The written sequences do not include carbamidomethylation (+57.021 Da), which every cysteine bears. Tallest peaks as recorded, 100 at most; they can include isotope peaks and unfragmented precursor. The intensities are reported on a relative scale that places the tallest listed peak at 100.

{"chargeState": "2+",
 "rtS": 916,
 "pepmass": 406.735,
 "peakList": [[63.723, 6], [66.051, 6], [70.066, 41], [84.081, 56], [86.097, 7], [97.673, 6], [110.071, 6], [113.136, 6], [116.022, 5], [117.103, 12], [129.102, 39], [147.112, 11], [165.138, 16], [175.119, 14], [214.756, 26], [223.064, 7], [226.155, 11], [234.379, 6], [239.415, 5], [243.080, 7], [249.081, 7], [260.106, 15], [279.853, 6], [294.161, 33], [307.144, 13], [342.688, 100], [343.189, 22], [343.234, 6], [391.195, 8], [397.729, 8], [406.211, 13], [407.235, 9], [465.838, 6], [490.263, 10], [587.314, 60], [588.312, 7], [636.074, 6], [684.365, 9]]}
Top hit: KPPVSER
Assignment confidence: very high, 98%
Intensity explained: 60%
Source protein: Protein unc-119 homolog A (Unc119, Q9Z2R6)
Protein's organism: Mus musculus
Observed mass: 811.455 Da
Peak identities: 70.07 is imm. P, 84.08 is imm. K-NH3, 175.12 is y(1)+, 226.16 is b(2)+, 294.16 is y(5)++, 342.69 is y(6)++, 343.19 is y(6)++ isotope, 391.20 is y(3)+, 397.73 is p-H2O++, 490.26 is y(4)+, 587.31 is y(5)+, 588.31 is y(5)+ isotope, 684.37 is y(6)+

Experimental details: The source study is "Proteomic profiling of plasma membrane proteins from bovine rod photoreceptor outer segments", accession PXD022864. Species listed for the study: Bos taurus and Mus musculus. Sample conditions: material: retina serial section; section number: 3. Peptides were generated by digestion with trypsin. Instrument and fragmentation method: Q Exactive HF, HCD.